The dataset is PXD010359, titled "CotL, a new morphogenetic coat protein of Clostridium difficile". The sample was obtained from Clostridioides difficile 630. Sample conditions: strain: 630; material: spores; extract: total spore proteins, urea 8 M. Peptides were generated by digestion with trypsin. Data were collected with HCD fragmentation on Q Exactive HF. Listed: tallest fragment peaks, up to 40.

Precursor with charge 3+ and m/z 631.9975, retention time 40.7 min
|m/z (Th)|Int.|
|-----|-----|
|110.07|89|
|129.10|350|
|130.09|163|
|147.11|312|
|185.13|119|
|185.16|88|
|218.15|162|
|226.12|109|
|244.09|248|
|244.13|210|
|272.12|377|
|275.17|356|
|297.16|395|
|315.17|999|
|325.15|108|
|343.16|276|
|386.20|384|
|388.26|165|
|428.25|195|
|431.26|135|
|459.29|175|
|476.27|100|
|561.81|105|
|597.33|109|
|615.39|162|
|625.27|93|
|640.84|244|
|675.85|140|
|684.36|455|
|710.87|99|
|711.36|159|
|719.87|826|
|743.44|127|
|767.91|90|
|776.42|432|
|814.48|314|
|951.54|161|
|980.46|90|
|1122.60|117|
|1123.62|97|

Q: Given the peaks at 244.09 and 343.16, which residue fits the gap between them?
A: The interval measures 99.07 and matches valine (V), residue mass 99.07.

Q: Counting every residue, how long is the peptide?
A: Number of residues: 21.

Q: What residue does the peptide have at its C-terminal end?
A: It is lysine (K).

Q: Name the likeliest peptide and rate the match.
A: AN(+0.98)GVIASSAGNHAQGVALGAK
Estimated probability: 0.98
Other contenders: none

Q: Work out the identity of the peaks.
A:
ion	m/z
immonium H	110.07
y1-H2O	129.10
y1-NH3	130.09
y1	147.11
int(IA)	185.13
y2	218.15
b3	244.09
int(N(+0.98)GV)	272.12
y3	275.17
a4	315.17
b4-H2O	325.15
b4	343.16
y4	388.26
y5	459.29
y10++	476.27
y12++	561.81
y7	615.39
y14++	640.84
y15-NH3++	675.85
y15++	684.36
y16-H2O++	710.87
y16-NH3++	711.36
y16++	719.87
y8	743.44
y17++	776.42
y9	814.48
y10	951.54
y12	1122.60

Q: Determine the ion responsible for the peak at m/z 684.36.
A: The m/z 684.36 peak is y15++, meaning the last 15 residues (SSAGNHAQGVALGAK), charge 2+.

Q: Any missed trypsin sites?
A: No missed cleavages.